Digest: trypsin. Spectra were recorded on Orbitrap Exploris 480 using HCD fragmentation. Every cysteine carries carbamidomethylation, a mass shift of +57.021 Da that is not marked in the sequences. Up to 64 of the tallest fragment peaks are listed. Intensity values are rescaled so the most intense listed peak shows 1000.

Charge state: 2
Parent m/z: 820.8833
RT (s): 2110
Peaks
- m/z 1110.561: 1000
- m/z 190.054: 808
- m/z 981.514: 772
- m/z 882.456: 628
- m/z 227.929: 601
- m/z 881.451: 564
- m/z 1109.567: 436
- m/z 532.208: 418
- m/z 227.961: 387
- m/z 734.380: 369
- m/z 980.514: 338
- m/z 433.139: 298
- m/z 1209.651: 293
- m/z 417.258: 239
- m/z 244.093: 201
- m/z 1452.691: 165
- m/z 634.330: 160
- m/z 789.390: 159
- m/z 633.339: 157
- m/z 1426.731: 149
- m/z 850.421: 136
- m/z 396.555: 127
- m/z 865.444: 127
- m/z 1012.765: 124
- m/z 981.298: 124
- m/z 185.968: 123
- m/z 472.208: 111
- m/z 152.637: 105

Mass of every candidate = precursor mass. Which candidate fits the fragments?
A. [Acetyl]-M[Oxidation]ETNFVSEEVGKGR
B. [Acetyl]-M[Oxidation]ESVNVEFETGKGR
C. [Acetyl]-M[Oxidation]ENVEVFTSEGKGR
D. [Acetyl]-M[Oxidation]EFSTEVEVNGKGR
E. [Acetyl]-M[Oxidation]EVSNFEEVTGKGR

C, peptide [Acetyl]-M[Oxidation]ENVEVFTSEGKGR. Matches among the b and y ions: 2 for A, 2 for B, 8 for C, 2 for D and 2 for E.

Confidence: confident
Assigned peaks: b_1 190.054, y_4 417.258, b_3 433.139, ENVE internal 472.208, b_4 532.208, y_7 734.380, y_8 881.451, y_8 13C 882.456, y_9 980.514, y_10 1109.567